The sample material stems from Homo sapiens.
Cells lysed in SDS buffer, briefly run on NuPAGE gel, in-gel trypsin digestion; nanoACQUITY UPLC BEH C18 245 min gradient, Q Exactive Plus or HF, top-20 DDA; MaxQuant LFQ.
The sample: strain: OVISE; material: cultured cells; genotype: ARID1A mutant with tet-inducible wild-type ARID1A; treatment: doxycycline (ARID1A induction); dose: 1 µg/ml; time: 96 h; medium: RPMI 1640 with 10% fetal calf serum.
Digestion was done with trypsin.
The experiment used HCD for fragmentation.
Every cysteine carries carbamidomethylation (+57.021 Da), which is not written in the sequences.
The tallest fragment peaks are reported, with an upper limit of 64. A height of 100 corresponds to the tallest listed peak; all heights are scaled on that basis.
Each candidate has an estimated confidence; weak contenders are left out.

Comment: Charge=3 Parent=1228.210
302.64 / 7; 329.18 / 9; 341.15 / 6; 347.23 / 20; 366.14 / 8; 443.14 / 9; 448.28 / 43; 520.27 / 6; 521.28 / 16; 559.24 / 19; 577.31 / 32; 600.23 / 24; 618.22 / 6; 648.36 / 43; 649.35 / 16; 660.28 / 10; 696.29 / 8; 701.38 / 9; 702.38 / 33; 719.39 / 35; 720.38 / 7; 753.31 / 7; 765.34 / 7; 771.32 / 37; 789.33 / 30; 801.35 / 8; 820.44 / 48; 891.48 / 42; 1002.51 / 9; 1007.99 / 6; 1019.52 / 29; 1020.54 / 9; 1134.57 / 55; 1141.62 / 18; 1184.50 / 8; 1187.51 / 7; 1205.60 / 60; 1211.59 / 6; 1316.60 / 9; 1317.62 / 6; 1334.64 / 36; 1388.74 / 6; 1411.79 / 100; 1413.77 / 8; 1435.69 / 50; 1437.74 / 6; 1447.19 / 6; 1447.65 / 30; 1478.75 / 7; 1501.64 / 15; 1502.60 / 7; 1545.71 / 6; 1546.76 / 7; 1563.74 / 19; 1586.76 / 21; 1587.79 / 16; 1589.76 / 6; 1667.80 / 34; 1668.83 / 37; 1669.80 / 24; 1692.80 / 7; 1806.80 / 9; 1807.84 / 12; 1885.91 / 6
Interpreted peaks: {"y3": 347.23, "y4": 448.28, "y5": 577.31, "y6": 648.36, "y7": 719.39, "y8": 820.44, "y9": 891.48, "y10": 1019.52, "y11": 1134.57, "y12": 1205.60, "y13": 1334.64, "y14": 1435.69, "y15": 1563.74, "y16": 1692.80, "b3": 329.18, "b5": 559.24, "b6": 660.28, "b7": 789.33, "b14": 1501.64, "y7-H2O": 701.38, "y10-NH3": 1002.51, "y13-NH3": 1317.62, "b7-H2O": 771.32, "internal PEN": 341.15, "internal PENGSD": 600.23, "y7-H2O M+1": 702.38}
Proposed peptides: {"SLQDDTEPENGSDISSAENEQTEADQATAAETLSK with an M+1 precursor": 0.40, "SLQDDTEPEN[Deamidated]GSDISSAENEQTEADQATAAETLSK": 0.25, "SLQDDTEPENGSDISSAEN[Deamidated]EQTEADQATAAETLSK": 0.25}
Protein match: Brefeldin A-inhibited guanine nucleotide-exchange protein 1 (ARFGEF1, Q9Y6D6)
Location: 275-309
Taxon: Homo sapiens
Neutral mass: 3681.608 Da (M+1 peak)